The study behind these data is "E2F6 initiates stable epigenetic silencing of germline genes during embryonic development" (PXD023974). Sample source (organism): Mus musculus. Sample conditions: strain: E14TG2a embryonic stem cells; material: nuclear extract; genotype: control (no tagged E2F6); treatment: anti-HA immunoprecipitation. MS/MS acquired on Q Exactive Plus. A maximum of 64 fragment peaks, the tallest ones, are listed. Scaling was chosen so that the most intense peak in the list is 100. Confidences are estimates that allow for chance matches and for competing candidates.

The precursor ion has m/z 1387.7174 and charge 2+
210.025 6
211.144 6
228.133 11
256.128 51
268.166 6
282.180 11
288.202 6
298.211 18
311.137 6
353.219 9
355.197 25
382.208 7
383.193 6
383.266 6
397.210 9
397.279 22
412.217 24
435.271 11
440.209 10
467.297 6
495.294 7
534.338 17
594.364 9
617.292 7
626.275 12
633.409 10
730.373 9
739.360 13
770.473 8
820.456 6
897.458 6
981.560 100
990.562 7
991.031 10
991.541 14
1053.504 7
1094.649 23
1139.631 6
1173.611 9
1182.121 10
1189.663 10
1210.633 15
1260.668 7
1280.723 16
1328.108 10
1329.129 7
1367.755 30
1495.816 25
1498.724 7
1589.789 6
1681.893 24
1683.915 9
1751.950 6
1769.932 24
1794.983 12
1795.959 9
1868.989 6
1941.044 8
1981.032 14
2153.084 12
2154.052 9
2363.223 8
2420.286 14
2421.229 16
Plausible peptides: {"(ac)-AAAVGPLGDGELWQSWLPNHVVFLR": "99%"}
Mods: acetylation on the N-terminus
Chemical formula: C130H192N34O34
Matched intensity: 63%
Backbone bonds with an ion: 17 of 24
Source protein: Nuclear pore complex protein Nup88 (Nup88, Q8CEC0)
Protein positions: 2-26
Taxon: Mus musculus
Precursor neutral mass: 2773.420 Da
Residues the ladder does not order: A1-A3, P6-L7, G8-D9, G10-E11, P18-N19, L24-R25
Marked peaks: 211.144 -> internal PL | 228.133 -> a3 | 256.128 -> b3 | 268.166 -> internal GPL | 288.202 -> y2 | 355.197 -> b4 | 383.193 -> internal PLGD | 412.217 -> b5 | 435.271 -> y3 | 440.209 -> internal PLGDG | 534.338 -> y4 | 633.409 -> y5 | 770.473 -> y6 | 981.560 -> y8 | 991.031 -> y16²⁺ | 991.541 -> y16²⁺ iso1 | 1094.649 -> y9 | 1173.611 -> y20-NH3²⁺ | 1182.121 -> y20²⁺ | 1210.633 -> y21²⁺ | 1280.723 -> y10 | 1367.755 -> y11 | 1495.816 -> y12 | 1681.893 -> y13 | 1794.983 -> y14 | 1795.959 -> y14 iso1 | 1981.032 -> y16 | 2153.084 -> y18 | 2154.052 -> y18 iso1 | 2363.223 -> y20